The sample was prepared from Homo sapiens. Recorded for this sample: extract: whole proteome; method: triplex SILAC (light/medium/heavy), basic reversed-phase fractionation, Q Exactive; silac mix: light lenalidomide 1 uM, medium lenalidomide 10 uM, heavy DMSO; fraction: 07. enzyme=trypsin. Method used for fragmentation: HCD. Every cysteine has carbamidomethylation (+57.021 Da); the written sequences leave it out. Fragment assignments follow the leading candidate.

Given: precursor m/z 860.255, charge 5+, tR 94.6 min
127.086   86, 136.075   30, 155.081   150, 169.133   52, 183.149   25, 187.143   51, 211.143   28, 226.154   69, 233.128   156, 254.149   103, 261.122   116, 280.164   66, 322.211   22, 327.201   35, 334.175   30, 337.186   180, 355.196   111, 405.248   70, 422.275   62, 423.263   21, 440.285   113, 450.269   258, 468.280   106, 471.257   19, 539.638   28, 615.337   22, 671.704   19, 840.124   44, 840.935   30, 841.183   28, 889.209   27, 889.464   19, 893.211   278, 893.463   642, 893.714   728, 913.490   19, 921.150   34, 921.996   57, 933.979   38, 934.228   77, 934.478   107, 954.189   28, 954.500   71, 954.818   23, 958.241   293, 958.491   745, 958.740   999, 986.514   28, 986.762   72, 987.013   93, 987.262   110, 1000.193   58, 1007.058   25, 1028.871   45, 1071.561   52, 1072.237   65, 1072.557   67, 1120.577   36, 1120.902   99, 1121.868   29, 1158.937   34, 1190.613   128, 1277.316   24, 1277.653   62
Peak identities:
m/z 127.086: a2
m/z 136.075: imm Y
m/z 155.081: b2
m/z 226.154: a3
m/z 254.149: b3
m/z 327.201: a4
m/z 334.175: internal YGI
m/z 337.186: b4-H2O
m/z 355.196: b4
m/z 440.285: a5
m/z 450.269: b5-H2O
m/z 468.280: b5
m/z 471.257: internal IPYP
m/z 539.638: y14 3+
m/z 671.704: y18 3+
m/z 913.490: y16-NH3 2+
m/z 921.150: y24 3+
m/z 921.996: y16 2+
m/z 954.189: y25 3+
m/z 1007.058: y18 2+
m/z 1028.871: y27 3+
m/z 1071.561: y19 2+
m/z 1120.577: y29 3+
m/z 1120.902: y29 3+ M+1
m/z 1190.613: y31 3+
m/z 1277.316: y33 3+
m/z 1277.653: y33 3+ M+1
First choice: GPVTIPYPLFQSHVEDLYVEGLPEGIPFRRPSTYGIPR - 90%
PTMs: none | Chemical formula: C201H302N50O55 | Theoretical neutral mass: 4296.2372 Da | Species: Homo sapiens | Order taken from the database: G1-P2, P6-Y7, P8-L9, F10-Q11, S12-H13, E15-V19, G21-L22, P23-E24, G25-R38